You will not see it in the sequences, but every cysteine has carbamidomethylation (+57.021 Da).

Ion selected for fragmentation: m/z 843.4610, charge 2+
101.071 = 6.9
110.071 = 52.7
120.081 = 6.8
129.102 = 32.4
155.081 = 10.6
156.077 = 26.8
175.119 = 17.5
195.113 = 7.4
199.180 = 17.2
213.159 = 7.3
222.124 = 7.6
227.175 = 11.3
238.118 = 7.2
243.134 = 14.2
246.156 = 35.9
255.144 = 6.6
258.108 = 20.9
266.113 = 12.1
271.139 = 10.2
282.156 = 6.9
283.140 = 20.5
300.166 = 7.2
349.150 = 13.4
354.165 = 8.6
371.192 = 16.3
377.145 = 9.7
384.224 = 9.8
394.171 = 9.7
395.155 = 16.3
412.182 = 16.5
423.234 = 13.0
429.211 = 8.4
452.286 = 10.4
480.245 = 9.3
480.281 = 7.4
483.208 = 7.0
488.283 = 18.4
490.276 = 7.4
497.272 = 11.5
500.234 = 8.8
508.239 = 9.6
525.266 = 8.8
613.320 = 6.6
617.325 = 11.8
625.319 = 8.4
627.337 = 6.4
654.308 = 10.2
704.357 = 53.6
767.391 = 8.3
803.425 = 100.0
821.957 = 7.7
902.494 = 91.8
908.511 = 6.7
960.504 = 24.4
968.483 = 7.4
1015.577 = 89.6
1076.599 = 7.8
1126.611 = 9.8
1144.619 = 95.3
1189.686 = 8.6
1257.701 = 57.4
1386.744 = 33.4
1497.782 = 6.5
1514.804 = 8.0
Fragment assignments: immonium Q (101.071) | y1 (175.119) | internal LV (213.159) | internal EL (243.134) | y2 (246.156) | internal QE (258.108) | b2-H2O (282.156) | b2-NH3 (283.140) | b2 (300.166) | internal QEL (371.192) | b3-NH3 (412.182) | b3 (429.211) | y4 (488.283) | internal QELE (500.234) | b4-NH3 (525.266) | y5 (617.325) | b5-NH3 (654.308) | y6 (704.357) | b6-NH3 (767.391) | y7 (803.425) | y8 (902.494) | y9 (1015.577) | y10-H2O (1126.611) | y10 (1144.619) | y11 (1257.701) | y12 (1386.744) | y13-NH3 (1497.782) | y13 (1514.804)
Possible sequences:
* (+43.01)-KQELELVVSELEAR, 0.99
Molecular formula: C72H124N20O26 | Share of listed intensity explained: 64% | Backbone bonds with an ion: 12 of 13 | Protein match: Myosin-14 (MYH14, Q7Z406)

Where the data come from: Derived from Homo sapiens. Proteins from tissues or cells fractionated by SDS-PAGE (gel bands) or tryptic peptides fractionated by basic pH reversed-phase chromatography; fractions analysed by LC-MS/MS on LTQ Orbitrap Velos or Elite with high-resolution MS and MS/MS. Conditions of this sample: clinical group: histologically normal; time: adult; material: lung; extract: basic reversed-phase peptide fractionation; method: basic reversed-phase fractionation, LTQ Orbitrap Velos; fraction: 02. Proteins were cut into peptides with trypsin. Fragmentation by HCD.